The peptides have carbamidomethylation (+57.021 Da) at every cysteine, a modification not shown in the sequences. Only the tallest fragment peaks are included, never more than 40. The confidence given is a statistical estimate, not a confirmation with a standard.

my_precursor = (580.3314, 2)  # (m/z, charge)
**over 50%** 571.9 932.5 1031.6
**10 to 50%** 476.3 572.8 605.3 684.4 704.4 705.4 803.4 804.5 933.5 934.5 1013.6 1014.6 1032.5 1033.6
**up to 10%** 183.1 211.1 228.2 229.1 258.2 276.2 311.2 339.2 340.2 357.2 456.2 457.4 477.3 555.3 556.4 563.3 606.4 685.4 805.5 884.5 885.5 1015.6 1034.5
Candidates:
1. KVEVVESIEK | almost certain
Theoretical neutral mass: 1158.6496 Da
Error: -1.2 ppm
Intensity explained: 72%
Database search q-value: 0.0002
Measured neutral mass: 1158.648 Da
Order taken from the database: S7-I8
Identified fragments:
m/z 211.1: b2-NH3
m/z 228.2: b2
m/z 258.2: y2-H2O
m/z 276.2: y2
m/z 339.2: b3-H2O
m/z 340.2: b3-NH3
m/z 357.2: b3
m/z 456.2: b4
m/z 476.3: y4
m/z 477.3: y4 isotope
m/z 555.3: b5
m/z 556.4: b5 isotope
m/z 605.3: y5
m/z 684.4: b6
m/z 685.4: b6 isotope
m/z 704.4: y6
m/z 705.4: y6 isotope
m/z 803.4: y7
m/z 804.5: y7 isotope
m/z 884.5: b8
m/z 932.5: y8
m/z 933.5: y8 isotope
m/z 1013.6: b9
m/z 1014.6: b9 isotope
m/z 1031.6: y9
m/z 1032.5: y9 isotope

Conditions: The sample originates from Rattus norvegicus. Recorded for this sample: strain: Brown Norway; material: retina. Proteins were subjected to digestion with trypsin. Spectrometer: LTQ Orbitrap Velos. The fragment scans are low resolution (about ±0.5 m/z).